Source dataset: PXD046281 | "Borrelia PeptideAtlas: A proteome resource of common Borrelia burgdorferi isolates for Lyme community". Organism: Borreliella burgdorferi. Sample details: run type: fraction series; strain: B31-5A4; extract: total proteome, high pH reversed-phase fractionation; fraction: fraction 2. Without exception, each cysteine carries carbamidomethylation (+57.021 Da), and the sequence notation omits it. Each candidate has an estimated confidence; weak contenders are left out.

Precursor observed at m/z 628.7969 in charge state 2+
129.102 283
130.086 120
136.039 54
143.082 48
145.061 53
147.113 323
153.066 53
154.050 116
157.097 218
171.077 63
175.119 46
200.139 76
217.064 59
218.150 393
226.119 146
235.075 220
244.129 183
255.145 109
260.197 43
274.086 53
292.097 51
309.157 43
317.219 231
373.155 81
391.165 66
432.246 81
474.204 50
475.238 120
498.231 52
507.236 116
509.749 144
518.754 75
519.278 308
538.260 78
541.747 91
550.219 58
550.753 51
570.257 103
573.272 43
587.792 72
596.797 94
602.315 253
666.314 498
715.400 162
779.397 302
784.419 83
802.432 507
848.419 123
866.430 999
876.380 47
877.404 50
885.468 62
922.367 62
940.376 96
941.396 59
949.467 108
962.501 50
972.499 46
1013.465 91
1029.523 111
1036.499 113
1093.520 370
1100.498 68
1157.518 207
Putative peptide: VGSM[Oxidation]SLM[Oxidation]SDVAK
P(correct): 0.99
Other possibilities: none found
Measured neutral mass: 1255.579 Da
Assigned peaks: 866.430: y8, 802.432: y8-CH4SO, 666.314: y6, 218.150: y2, 1093.520: y11-CH4SO, 147.113: y1, 519.278: y5, 779.397: y7, 129.102: a2, 602.315: y6-CH4SO, 317.219: y3, 235.075: internal SM[Oxidation], 157.097: b2, 1157.518: y11, 244.129: b3, 715.400: y7-CH4SO, 226.119: b3-H2O, 848.419: y8-H2O, 130.086: y1-NH3, 475.238: y9-CH4SO 2+, 507.236: y9 2+, 1036.499: y10-CH4SO, 949.467: y9-CH4SO, 570.257: y11-H2O 2+, 940.376: b9, 596.797: precursor-CH4SO 2+, 541.747: y10-H2O 2+, 1013.465: y9, 373.155: b4-H2O, 432.246: y4, 200.139: y2-H2O, 518.754: y10-CH4SO 2+, 1100.498: y10, 391.165: b4, 922.367: b9-H2O, 217.064: internal SM[Oxidation]-H2O, 274.086: internal GSM[Oxidation]-H2O, 145.061: internal GS, 498.231: y9-H2O 2+, 550.753: y10 2+, 292.097: internal GSM[Oxidation], 876.380: b9-CH4SO, 573.272: b6-H2O